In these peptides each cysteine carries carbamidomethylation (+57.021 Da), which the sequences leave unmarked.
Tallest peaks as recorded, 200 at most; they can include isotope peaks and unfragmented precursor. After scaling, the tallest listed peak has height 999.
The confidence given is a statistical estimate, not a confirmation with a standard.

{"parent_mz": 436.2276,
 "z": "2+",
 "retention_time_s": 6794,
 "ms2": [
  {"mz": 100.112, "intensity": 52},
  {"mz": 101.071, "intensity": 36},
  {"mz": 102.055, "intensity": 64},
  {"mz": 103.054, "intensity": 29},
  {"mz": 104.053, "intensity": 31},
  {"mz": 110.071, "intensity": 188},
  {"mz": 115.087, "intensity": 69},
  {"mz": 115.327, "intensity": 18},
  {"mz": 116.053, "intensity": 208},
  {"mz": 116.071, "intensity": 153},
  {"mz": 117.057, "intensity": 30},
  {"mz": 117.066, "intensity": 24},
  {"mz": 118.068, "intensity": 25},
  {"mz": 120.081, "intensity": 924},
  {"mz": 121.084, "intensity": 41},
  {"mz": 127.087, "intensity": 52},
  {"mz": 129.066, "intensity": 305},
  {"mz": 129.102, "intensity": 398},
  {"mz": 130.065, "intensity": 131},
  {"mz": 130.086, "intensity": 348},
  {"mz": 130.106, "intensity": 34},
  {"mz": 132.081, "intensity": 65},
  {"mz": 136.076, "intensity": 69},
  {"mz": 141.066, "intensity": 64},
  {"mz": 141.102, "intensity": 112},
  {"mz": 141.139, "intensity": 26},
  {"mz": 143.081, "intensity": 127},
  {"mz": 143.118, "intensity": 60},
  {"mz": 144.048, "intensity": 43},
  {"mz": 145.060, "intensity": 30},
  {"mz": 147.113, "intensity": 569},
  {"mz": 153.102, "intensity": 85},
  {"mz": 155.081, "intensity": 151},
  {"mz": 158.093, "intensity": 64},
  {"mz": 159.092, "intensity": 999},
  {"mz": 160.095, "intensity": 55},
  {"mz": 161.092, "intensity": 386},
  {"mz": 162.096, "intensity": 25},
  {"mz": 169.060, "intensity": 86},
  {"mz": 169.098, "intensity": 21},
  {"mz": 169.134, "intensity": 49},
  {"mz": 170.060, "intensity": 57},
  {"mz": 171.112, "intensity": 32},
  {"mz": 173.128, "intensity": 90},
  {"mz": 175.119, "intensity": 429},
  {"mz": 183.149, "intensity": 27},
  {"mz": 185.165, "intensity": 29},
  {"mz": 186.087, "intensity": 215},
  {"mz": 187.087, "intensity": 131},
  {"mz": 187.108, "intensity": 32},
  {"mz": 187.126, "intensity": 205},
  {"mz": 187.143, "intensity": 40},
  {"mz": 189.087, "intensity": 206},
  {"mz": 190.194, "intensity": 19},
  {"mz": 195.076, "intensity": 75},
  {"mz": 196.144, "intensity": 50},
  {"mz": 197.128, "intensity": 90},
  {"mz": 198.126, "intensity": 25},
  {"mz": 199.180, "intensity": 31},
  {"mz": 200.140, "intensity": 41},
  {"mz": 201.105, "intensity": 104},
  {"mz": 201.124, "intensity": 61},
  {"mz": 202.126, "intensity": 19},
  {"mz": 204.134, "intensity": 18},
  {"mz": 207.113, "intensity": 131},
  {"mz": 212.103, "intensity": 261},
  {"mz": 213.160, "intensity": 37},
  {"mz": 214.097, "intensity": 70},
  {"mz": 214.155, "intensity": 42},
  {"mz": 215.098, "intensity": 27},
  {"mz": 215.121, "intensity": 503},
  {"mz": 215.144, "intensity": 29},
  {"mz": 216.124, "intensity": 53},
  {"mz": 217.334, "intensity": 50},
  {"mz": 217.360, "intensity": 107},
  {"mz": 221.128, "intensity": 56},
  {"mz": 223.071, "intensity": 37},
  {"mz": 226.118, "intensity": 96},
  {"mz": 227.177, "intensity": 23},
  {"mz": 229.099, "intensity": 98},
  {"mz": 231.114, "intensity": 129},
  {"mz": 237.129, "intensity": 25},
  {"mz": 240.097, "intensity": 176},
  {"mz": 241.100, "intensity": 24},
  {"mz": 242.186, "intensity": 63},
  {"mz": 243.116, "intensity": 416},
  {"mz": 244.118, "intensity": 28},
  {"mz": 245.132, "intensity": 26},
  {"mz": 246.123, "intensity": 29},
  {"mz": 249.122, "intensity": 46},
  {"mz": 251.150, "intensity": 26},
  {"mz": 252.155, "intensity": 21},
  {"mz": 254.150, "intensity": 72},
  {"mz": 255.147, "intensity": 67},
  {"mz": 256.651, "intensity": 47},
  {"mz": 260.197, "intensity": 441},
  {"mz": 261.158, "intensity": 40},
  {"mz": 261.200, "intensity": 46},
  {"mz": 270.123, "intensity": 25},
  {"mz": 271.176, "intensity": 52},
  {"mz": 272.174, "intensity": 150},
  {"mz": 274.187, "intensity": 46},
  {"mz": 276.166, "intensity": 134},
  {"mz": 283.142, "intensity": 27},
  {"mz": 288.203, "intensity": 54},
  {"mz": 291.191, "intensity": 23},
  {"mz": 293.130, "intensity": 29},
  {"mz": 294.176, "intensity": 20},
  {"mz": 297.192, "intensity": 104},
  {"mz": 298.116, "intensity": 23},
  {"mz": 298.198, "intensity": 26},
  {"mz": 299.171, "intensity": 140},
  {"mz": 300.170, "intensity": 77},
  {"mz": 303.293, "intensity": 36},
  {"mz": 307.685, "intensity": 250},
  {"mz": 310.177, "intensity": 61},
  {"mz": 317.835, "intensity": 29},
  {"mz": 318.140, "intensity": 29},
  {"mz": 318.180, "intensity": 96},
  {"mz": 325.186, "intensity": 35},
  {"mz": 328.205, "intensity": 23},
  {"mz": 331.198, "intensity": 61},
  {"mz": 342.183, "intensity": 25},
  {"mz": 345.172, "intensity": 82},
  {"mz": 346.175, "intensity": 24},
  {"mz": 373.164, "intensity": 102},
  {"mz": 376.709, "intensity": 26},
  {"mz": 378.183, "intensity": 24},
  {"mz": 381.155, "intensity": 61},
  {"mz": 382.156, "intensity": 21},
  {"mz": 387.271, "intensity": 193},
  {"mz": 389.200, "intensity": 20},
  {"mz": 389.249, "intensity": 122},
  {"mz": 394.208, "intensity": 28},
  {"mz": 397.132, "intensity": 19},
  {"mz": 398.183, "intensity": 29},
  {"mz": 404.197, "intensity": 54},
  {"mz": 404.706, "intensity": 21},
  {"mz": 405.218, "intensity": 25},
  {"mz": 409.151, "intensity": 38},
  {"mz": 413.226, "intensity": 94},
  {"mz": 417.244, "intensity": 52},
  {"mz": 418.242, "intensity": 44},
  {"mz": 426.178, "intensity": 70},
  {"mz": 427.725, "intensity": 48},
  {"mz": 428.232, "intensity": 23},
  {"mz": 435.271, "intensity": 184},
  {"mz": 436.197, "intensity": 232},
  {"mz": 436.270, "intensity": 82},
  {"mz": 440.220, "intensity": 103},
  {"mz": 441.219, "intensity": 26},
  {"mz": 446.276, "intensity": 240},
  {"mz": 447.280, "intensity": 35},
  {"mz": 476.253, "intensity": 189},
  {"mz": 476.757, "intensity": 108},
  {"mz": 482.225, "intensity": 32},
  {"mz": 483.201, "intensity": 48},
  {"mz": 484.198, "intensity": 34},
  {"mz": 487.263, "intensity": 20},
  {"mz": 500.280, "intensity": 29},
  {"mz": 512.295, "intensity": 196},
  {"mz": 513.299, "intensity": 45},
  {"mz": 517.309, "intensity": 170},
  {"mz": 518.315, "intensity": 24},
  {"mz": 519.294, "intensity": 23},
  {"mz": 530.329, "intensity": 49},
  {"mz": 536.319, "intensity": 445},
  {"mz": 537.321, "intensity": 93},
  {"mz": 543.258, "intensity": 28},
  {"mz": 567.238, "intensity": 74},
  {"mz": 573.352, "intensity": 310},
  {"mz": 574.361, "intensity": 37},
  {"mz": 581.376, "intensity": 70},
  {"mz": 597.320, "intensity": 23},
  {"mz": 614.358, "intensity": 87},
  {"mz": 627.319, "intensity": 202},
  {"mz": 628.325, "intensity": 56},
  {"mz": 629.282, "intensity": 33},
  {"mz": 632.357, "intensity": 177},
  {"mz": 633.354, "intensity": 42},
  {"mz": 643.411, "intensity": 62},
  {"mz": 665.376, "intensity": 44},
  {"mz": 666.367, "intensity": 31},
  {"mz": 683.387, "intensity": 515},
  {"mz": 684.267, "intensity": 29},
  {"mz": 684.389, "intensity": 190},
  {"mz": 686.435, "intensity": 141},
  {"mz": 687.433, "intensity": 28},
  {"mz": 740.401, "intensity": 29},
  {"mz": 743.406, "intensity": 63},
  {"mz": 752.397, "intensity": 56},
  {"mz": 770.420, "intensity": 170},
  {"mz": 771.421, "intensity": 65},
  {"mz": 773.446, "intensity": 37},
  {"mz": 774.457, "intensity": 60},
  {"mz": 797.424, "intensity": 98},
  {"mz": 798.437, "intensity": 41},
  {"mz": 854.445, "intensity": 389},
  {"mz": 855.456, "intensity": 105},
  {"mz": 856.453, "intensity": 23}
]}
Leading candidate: MFFGKNK (0.35); alternatively NYGFTIR as its M+1 isotope (0.20)
Another sequence also explains some of the peaks.
Observed mass: 870.441 Da
Peak annotations, taking the likeliest candidate: 147.113 y1 +K, 261.158 y2 +N, 389.249 y3 +K, 446.276 y4 +G, 740.401 y6 +FF, 426.178 b3 +MFF, 483.201 b4 +G, 129.102 y1-H2O, 130.086 y1-NH3, 398.183 a3, 104.053 imm(M), 120.081 imm(F), 121.084 imm(F) 13C, 130.106 y1-H2O 13C, 447.280 y4 13C

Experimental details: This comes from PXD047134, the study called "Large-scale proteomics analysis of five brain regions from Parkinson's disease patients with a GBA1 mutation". The biological source of the sample is Homo sapiens. Sample conditions: material: brain tissue; clinical group: control. Digested with trypsin. The measurements used Q Exactive HF as the mass spectrometer and HCD for fragmentation.